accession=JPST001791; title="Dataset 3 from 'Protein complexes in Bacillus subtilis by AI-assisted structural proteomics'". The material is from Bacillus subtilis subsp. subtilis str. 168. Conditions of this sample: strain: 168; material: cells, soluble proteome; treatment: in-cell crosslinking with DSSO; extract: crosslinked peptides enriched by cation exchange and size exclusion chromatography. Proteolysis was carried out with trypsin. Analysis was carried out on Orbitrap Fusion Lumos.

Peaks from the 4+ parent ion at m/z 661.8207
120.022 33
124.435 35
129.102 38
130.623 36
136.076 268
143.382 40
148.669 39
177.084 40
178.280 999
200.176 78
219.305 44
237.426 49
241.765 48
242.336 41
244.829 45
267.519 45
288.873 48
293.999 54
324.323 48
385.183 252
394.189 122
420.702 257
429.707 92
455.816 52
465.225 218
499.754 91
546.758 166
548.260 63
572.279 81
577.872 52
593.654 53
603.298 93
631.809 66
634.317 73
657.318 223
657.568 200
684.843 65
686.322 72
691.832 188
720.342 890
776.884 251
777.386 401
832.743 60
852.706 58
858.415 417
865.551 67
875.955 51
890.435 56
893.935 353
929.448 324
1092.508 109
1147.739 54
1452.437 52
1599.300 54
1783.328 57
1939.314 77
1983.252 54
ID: VGFLEMSNVDLTDEFTEMIVAQR
P(correct): 60%
Next best: -
Neutral mass: 2643.254 Da
Peak identities: {"y12 2+": 720.342, "y13 2+ +L": 776.884, "b10": 1092.508, "y10-H2O 2+": 603.298, "a2": 129.102, "prec-H2O 4+": 657.318, "prec-NH3 4+": 657.568, "y13 2+ isotope": 777.386}